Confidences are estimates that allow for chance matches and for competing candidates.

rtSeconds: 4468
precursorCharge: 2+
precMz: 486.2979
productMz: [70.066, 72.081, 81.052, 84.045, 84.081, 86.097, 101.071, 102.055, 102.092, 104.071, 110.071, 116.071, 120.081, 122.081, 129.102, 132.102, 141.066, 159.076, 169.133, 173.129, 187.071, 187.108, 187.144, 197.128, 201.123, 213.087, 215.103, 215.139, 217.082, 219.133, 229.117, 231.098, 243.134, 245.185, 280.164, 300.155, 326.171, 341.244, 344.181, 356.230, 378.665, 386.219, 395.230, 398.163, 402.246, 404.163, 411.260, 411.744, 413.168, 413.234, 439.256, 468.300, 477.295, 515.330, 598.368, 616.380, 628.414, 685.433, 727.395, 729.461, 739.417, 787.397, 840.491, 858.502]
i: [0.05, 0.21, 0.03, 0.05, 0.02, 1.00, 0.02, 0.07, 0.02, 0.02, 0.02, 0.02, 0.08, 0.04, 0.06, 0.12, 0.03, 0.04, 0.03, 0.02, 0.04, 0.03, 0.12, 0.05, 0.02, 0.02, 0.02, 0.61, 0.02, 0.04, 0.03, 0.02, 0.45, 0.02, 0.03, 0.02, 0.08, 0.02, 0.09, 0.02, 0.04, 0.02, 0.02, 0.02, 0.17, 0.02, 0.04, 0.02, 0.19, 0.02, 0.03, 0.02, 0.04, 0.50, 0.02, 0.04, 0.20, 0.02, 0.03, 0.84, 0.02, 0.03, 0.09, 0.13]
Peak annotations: 132.102 -> y1 +L, 402.246 -> y3 +NR, 515.330 -> y4 +I, 628.414 -> y5 +I, 729.461 -> y6 +T, 858.502 -> y7 +E, 243.134 -> b2 +LE, 344.181 -> b3 +T, 840.491 -> b7, 356.230 -> y6-18^2, 326.171 -> b3-18, 439.256 -> b4-18, 411.744 -> b7-18^2, 215.139 -> a2, 477.295 -> p-18^2, 213.087 -> internal ET-18, 231.098 -> internal ET, 84.045 -> E-18 immonium, 86.097 -> L/I immonium, 102.055 -> E immonium
Assignment: LETIINRL 65%; or LETLLRNI 30%
The evidence is split between these peptides.

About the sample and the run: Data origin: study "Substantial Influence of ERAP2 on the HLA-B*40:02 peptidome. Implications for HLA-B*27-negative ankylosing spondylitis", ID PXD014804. This one is from Homo sapiens. Recorded for this sample: strain: HMy2.C1R transfected with HLA-B*40:02; material: B lymphoblastoid cells; extract: HLA class I-bound peptides (W6/32 immunoaffinity, acid elution). Peptides analyzed as is, no protease digest. Mass spectrometer Q Exactive, fragmentation HCD.